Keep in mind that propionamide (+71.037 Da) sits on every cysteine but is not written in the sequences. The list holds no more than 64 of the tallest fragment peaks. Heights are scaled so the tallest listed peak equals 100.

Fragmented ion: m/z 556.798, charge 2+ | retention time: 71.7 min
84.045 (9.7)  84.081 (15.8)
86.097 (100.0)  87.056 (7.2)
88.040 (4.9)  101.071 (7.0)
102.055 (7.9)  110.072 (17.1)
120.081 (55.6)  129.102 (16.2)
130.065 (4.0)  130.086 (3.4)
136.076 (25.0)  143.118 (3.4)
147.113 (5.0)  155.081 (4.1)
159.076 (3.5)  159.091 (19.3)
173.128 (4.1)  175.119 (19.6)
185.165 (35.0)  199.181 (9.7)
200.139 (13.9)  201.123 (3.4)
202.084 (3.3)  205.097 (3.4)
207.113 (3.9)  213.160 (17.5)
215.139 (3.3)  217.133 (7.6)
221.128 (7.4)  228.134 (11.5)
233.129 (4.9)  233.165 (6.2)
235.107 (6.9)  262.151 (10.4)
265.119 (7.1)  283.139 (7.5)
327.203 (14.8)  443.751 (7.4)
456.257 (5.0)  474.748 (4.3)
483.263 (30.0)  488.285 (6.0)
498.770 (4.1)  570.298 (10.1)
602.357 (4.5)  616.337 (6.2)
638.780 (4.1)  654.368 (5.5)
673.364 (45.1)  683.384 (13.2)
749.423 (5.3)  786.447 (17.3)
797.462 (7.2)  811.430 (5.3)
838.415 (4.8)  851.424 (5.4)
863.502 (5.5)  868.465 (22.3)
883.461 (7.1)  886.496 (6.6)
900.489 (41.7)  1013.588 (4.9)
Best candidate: FPGQLNAD[-18.0106]LR 85%
PTMs: dehydration on D8
Calculated mass: 1111.5774 Da
Intensity explained: 38%
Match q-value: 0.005
Observed mass: 1111.581 Da
Order not shown by the fragments: G3-Q4, A7-L9
Fragment assignments: 84.045 (immonium Q-NH3); 86.097 (immonium L/I); 87.056 (immonium N); 101.071 (immonium Q); 120.081 (immonium F); 175.119 (y1); 217.133 (a2); 283.139 (int(PGQ)); 456.257 (y4); 474.748 (y9-NH3 2+); 483.263 (y9 2+); 570.298 (y5); 683.384 (y6); 868.465 (y8)

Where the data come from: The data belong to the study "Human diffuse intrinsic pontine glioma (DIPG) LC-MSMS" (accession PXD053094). In terms of species, the sample is from Homo sapiens. Conditions of this sample: material: anti-Flag immunoprecipitate from whole-cell lysate; extract: Flag affinity pull-down, SDS-PAGE gel bands. The proteins underwent trypsin digestion. The measurements used Q Exactive HF as the mass spectrometer and HCD for fragmentation.